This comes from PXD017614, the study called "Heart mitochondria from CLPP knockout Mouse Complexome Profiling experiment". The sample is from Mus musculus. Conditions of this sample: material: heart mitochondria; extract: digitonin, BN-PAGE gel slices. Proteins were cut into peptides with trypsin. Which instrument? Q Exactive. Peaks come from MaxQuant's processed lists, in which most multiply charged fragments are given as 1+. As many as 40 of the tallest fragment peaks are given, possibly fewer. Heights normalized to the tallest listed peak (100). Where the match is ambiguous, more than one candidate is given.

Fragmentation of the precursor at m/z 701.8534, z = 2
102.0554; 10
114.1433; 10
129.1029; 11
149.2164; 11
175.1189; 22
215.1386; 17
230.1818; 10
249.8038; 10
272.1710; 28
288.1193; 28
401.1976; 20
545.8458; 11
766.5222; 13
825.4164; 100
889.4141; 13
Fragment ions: y1+ +R (175.1189) | b2+ +TL (215.1386) | b8+ (889.4141) | E immonium (102.0554)
Peptide: TLVEM(ox)DPSKPGGR 0.90
Modified residues: oxidation on M5
Calculated monoisotopic mass: 1401.6922 Da
Precursor mass error: +0.0 ppm
Species: Mus musculus
Neutral mass: 1401.692 Da
Residues whose order the peaks leave open: T1-L2, V3-S8, K9-G12